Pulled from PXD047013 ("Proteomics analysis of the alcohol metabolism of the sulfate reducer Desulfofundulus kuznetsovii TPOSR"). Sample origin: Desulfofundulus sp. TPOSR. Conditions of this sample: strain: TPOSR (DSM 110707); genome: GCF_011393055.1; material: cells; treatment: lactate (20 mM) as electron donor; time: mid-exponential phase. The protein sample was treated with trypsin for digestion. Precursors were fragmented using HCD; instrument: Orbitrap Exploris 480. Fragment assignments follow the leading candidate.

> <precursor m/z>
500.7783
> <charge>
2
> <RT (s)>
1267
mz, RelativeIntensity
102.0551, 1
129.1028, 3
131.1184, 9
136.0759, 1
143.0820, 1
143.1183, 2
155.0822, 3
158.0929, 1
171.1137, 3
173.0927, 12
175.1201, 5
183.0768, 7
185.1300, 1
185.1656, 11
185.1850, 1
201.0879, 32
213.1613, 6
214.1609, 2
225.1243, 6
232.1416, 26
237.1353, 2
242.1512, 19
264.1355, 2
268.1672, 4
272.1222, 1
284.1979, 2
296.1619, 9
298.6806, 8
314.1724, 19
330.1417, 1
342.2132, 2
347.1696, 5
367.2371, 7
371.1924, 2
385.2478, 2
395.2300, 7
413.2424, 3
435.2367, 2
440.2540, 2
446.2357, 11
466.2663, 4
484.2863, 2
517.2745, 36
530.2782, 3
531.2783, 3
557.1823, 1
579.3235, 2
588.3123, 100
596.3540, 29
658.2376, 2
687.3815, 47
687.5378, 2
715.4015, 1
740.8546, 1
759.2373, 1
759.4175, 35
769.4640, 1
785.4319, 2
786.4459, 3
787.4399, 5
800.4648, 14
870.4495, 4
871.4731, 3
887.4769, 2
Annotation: 175.12 y1; 232.14 y2; 347.17 y3; 446.24 y4; 517.27 y5; 588.31 y6; 687.38 y7; 800.46 y8; 201.09 b2; 314.17 b3; 413.24 b4; 158.09 y1-NH3; 330.14 y3-NH3; 183.08 b2-H2O; 296.16 b3-H2O; 395.23 b4-H2O; 466.27 b5-H2O; 102.06 a1; 173.09 a2; 385.25 a4; 143.08 internal-AA; 143.12 internal-VA-CO; 171.11 internal-VA; 185.13 internal-AL; 185.17 internal-LV-CO; 213.16 internal-LV; 242.15 internal-VAA; 284.20 internal-ALV
Candidate peptides: {"EALVAAVDGR": 0.99}
Modified residues: none
Monoisotopic mass: 999.5349 Da
Precursor error: +7.1 ppm
Backbone bonds with an ion: 8 of 9
Protein: Threonine--tRNA ligase (thrS, A0A1M6F7E6)
Protein positions: 34-43
Neutral mass: 999.542 Da
Order taken from the database: E1-A2